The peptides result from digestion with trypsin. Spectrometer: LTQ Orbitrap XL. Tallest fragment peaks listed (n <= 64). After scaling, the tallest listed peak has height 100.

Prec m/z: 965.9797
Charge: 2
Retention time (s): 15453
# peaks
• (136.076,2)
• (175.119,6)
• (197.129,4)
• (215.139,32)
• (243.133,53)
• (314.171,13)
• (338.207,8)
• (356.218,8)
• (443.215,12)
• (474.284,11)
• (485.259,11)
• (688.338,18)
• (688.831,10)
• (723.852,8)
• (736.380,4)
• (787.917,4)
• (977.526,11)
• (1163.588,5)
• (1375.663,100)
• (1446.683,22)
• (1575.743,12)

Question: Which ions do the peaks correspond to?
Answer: y1 +R 175.12, y3 +WL 474.28, y5 +FD 736.38, y7 +QL 977.53, y9 +AD 1163.59, y11 +PD 1375.66, y11^2 688.34, y12 +A 1446.68, y12^2 723.85, y13 +E 1575.74, b2 +EI 243.13, b3 +I 356.22, b4 +E 485.26, b3-H2O 338.21, a2 215.14, internal-IEA 314.17

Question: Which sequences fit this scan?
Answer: {"EIIEAPDADQLFDWLR": 0.99}

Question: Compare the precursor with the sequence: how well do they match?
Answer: m/z (calc) = 965.9809; error = -1.2 ppm.

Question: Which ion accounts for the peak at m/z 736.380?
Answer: At m/z 736.380 the ion is y5, which denotes the last 5 residues (FDWLR), charge 1+.

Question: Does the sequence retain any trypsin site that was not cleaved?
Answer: None were missed.

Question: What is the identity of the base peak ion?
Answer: Ion y11 is the peak at m/z 1375.663: the last 11 residues (PDADQLFDWLR), charge 1+.